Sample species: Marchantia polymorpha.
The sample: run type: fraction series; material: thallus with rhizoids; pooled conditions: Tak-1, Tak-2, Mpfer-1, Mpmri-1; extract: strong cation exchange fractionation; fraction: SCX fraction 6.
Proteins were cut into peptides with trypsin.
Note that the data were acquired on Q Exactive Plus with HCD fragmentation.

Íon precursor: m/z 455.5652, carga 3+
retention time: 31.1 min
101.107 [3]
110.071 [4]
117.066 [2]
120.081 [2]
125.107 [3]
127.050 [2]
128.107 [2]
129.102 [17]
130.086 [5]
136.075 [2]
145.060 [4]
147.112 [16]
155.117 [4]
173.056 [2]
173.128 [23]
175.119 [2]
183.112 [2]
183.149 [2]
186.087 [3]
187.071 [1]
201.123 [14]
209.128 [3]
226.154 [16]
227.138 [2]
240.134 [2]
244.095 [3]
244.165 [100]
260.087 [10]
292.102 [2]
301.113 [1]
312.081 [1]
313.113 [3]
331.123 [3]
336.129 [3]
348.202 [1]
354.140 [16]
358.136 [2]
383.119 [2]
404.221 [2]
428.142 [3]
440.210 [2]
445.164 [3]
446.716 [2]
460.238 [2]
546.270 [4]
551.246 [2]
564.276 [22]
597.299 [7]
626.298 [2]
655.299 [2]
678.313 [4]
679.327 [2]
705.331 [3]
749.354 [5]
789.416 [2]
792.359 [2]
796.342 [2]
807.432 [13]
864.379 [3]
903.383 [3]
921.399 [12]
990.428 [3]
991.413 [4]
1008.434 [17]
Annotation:
- 147.11: y1
- 244.17: y2
- 460.24: y4
- 597.30: y5
- 807.43: y7
- 404.22: y7++
- 626.30: y12++
- 201.12: b2
- 655.30: b7
- 129.10: y1-H2O
- 130.09: y1-NH3
- 226.15: y2-H2O
- 227.14: y2-NH3
- 789.42: y7-H2O
- 183.11: b2-H2O
- 240.13: b3-H2O
- 173.13: a2
- 117.07: int. SG-CO
- 127.05: int. SG-H2O
- 145.06: int. SG
- 173.06: int. GD
- 186.09: int. AN
- 187.07: int. DA
- 260.09: int. SGD
- 301.11: int. DAN
- 331.12: int. SGDA
- 336.13: int. HTD-H2O
- 348.20: int. PIH
- 354.14: int. HTD
- 358.14: int. GDAN
- 564.28: int. PIHTD
- 101.11: immonium K
- 110.07: immonium H
Match: LSGDANPIHTDPK (confidence 0.99)
Monoisotopic mass: 1363.6732 Da
Observed mass: 1363.674 Da